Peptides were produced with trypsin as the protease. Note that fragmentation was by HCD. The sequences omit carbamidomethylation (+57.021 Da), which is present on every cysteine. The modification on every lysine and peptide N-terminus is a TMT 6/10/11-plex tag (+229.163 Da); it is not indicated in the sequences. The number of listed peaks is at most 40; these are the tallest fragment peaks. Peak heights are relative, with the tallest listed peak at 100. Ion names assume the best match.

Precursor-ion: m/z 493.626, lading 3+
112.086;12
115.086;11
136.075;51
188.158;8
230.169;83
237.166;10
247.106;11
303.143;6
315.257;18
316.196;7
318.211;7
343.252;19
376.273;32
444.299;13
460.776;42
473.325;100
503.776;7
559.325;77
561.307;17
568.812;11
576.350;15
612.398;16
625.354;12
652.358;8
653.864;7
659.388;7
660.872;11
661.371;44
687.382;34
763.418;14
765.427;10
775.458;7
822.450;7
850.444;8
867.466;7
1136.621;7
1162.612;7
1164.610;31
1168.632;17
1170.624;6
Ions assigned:
112.086 imm. R-NH3
136.075 imm. Y
230.169 cleaved tag
237.166 y2²⁺
315.257 a1
343.252 b1
376.273 y1
444.299 b2
460.776 y5²⁺
473.325 y2
503.776 b6²⁺
559.325 b3
568.812 y7²⁺
612.398 y3-NH3
659.388 a4
687.382 b4
775.458 y4-NH3
822.450 a5
850.444 b5
1136.621 y7
Ranking:
#1 ITDQYRPK: firm, 99%
Backbone bonds with an ion: 7 of 7; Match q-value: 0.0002; Residues the ladder does not order: none